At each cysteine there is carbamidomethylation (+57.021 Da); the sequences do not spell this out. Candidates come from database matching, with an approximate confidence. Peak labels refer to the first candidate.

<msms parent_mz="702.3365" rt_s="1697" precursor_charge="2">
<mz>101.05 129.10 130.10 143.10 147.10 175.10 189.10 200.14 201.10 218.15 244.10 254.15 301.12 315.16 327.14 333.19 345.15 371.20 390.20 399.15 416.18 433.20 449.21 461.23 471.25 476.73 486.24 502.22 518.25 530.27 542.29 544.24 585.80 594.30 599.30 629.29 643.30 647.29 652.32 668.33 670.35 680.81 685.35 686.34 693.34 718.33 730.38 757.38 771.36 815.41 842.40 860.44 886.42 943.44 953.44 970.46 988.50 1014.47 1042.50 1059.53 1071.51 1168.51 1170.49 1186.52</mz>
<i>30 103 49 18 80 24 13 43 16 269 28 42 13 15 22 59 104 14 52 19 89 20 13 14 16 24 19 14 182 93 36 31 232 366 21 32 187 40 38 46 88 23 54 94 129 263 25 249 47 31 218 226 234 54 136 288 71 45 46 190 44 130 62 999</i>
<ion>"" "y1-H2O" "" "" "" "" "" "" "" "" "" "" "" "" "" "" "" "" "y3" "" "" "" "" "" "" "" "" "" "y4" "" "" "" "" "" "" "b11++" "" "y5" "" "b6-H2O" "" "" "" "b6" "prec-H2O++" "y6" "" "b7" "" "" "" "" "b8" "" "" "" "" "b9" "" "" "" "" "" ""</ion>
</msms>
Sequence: KQQEATAEQENK
Confidence: 0.90
Not ruled out: n/a
Theoretical neutral mass: 1402.6688 Da
Error: -7.4 ppm
Matched intensity: 23%
From protein: Trichoplein keratin filament-binding protein (TCHP, Q9BT92)
Organism: Homo sapiens

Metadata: The sample material stems from Homo sapiens. Experimental condition: material: skin tissue, formalin-fixed paraffin-embedded, laser-capture microdissected; clinical group: cutaneous squamous cell carcinoma tumor. Digestion of the proteins employed trypsin. These spectra were measured on LTQ Orbitrap.